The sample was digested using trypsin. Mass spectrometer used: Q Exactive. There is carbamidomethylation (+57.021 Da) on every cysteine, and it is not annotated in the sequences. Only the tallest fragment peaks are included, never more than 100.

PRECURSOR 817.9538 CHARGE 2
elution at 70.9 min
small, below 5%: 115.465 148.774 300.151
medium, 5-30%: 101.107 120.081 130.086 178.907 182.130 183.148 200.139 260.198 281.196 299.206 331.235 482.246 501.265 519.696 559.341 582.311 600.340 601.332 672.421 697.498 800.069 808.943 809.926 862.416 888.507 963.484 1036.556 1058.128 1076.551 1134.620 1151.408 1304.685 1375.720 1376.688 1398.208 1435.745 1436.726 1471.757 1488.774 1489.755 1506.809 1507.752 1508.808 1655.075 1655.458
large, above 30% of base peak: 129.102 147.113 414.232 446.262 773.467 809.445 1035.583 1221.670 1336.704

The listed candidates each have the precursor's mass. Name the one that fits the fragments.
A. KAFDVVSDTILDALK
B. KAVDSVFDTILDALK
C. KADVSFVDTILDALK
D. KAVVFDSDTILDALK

B; KAVDSVFDTILDALK. Compare the matched b and y ions: 18 for A, 26 for B, 22 for C and 20 for D.

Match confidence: 99%
Annotated peaks:
101.11,a(1)
120.08,immonium F
129.10,y(1)-H2O
130.09,y(1)-NH3
147.11,y(1)
182.13,b(2)-H2O
200.14,b(2)
260.20,y(2)
281.20,b(3)-H2O
299.21,b(3)
331.24,y(3)
414.23,b(4)
446.26,y(4)
482.25,b(9)++
501.27,b(5)
559.34,y(5)
600.34,b(6)
672.42,y(6)
773.47,y(7)
808.94,parent-H2O++
809.45,parent-NH3++
862.42,b(8)
888.51,y(8)
963.48,b(9)
1035.58,y(9)
1076.55,b(10)
1134.62,y(10)
1221.67,y(11)
1304.69,b(12)
1336.70,y(12)
1375.72,b(13)
1435.75,y(13)
1471.76,b(14)-NH3
1488.77,b(14)
1489.76,y(14)-NH3
1506.81,y(14)